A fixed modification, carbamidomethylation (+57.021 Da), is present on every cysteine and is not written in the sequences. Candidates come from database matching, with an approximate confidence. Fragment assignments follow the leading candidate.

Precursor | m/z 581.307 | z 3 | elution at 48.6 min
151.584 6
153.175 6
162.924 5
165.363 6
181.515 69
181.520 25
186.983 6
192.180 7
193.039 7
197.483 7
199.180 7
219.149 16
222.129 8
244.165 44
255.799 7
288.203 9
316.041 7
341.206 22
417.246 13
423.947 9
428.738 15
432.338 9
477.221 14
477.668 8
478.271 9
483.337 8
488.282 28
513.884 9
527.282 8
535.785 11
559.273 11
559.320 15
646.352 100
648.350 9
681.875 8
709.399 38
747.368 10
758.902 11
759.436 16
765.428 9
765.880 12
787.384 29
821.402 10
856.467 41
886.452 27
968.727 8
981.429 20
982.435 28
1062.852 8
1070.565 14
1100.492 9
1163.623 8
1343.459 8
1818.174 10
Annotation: y2 +PK (244.165), y5 +EAD (559.273), y7 +DL (787.384), y8 +V (886.452), b7 (709.399), b8 +F (856.467), b8++ (428.738), b9++ +V (478.271), b10 +D (1070.565), b10++ (535.785)
Interpretation: AVGRDPLFVDLEADPK
Estimated confidence: strong
Modified residues: none; Formula: C78H124N20O25; Calculated monoisotopic mass: 1740.9046 Da; Explained intensity: 28%; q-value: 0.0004; Taxon: Chlamydomonas reinhardtii; Order not shown by the fragments: A1-L7, E12-D14, P15-K16

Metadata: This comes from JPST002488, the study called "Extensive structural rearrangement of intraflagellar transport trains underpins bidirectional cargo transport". Sample species: Chlamydomonas reinhardtii. Conditions of this sample: strain: CC-4422 (dhc1b-3, mt+); genotype: dhc1b-3 temperature-sensitive dynein-2 heavy chain mutant; material: cilia; treatment: 34 °C for 10 hours, in situ DSSO cross-linking; medium: Tris-acetate-phosphate (TAP); extract: DSSO cross-linked peptides, size exclusion chromatography fraction; fraction: SEC C4. Digested with trypsin. Instrument: Orbitrap Eclipse.